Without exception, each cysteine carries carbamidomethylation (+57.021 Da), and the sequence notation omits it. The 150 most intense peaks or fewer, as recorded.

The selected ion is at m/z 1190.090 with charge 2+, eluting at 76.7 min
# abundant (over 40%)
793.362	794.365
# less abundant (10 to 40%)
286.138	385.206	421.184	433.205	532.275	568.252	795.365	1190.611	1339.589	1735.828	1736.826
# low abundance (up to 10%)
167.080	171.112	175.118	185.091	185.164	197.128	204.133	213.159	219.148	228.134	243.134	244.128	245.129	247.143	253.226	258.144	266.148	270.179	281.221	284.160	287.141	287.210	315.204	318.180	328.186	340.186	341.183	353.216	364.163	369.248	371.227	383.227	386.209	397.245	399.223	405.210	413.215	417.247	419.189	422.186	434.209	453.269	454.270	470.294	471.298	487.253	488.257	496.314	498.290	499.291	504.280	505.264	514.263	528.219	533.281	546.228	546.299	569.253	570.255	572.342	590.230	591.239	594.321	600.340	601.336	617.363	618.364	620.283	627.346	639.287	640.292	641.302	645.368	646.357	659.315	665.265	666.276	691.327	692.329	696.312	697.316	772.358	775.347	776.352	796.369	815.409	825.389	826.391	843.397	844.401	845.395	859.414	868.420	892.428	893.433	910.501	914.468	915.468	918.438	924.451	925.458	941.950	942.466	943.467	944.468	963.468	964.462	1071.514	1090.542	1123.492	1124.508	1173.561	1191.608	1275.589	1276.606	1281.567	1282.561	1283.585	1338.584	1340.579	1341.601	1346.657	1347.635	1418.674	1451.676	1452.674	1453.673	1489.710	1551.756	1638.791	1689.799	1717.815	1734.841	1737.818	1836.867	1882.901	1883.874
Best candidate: VIDGLFPSVLGGTCAVPGAFGCGK (confidence 0.90)
Calculated mass: 2378.1763 Da
Bonds covered: 17 of 23
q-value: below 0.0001
Protein match: H(+)-transporting two-sector ATPase (PTTT1_LOCUS9686, A0A8J9X105)
Location: 120-143
Organism: Phaeodactylum tricornutum
Peak identities:
167.080: internal-PS-H2O
171.112: internal-GL
185.091: internal-PS
185.164: a2
197.128: internal-VP
204.133: y2
213.159: b2
228.134: internal-LGG
245.129: internal-FP
266.148: internal-PSV-H2O
270.179: internal-VLG
284.160: internal-PSV
286.138: internal-IDG
287.141: internal-IDG 13C
318.180: internal-GLF
328.186: b3
364.163: y3
385.206: b4
386.209: b4 13C
397.245: internal-PSVL
399.223: internal-IDGL
421.184: y4
422.186: y4 13C
433.205: internal-DGLF
434.209: internal-DGLF 13C
470.294: a5
471.298: a5 13C
498.290: b5
499.291: b5 13C
568.252: y5
569.253: y5 13C
570.255: y5 13C2
627.346: b6-H2O
639.287: y6
640.292: y6 13C
696.312: y7
697.316: y7 13C
793.362: y8
794.365: y8 13C
795.365: y8 13C2
796.369: y8 13C3
892.428: y9
893.433: y9 13C
910.501: b9-H2O
963.468: y10
1123.492: y11
1281.567: y13
1282.561: y13 13C
1338.584: y14
1339.589: y14 13C
1451.676: y15

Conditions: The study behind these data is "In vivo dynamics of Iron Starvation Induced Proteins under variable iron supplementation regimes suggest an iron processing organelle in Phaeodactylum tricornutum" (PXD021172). This one is from Phaeodactylum tricornutum. Experimental condition: material: cells. Digestion was done with trypsin. Instrument for these spectra: Q Exactive Plus.